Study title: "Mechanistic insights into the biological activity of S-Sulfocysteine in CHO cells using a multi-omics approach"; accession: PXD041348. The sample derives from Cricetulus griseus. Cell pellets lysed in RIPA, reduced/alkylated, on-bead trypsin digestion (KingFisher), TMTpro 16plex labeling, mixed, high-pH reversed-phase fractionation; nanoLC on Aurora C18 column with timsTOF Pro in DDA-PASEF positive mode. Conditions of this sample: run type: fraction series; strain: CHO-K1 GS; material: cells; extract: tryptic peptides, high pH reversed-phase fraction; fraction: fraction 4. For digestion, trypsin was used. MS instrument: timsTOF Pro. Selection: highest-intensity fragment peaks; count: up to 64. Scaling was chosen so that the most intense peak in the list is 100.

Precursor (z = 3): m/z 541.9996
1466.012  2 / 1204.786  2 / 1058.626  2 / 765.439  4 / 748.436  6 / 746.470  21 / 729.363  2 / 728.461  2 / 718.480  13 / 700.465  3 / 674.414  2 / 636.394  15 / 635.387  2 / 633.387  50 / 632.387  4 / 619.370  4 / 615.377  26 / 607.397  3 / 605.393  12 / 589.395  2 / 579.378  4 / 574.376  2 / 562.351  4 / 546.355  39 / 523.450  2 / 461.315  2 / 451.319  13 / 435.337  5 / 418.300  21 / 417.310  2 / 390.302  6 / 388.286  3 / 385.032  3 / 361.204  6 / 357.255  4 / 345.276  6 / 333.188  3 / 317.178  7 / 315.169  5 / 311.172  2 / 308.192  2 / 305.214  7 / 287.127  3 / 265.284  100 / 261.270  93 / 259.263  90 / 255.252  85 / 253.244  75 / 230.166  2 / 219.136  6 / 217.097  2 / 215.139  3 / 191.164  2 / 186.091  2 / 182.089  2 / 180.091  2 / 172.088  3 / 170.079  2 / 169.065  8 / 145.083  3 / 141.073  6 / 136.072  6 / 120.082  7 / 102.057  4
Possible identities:
* [TMTpro]-LQSLLEGQK[TMTpro] (high, 99%)
Modifications: a TMTpro tag on the N-terminus and a TMTpro tag on K9
Molecular formula: C60[13C]14H128N14[15N]4O21
Calculated mass: 1622.9853 Da
Precursor mass error: -5.1 ppm
Matched intensity: 29%
Backbone bonds with an ion: 8 of 8
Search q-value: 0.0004
Observed mass: 1622.977 Da
Explained peaks: 305.214 is intact tag | 390.302 is a1 | 418.300 is b1 | 451.319 is y1 | 546.355 is b2 | 562.351 is y2-NH3 | 579.378 is y2 | 605.393 is a3 | 615.377 is b3-H2O | 619.370 is y3-NH3 | 633.387 is b3 | 636.394 is y3 | 718.480 is a4 | 728.461 is b4-H2O | 746.470 is b4 | 765.439 is y4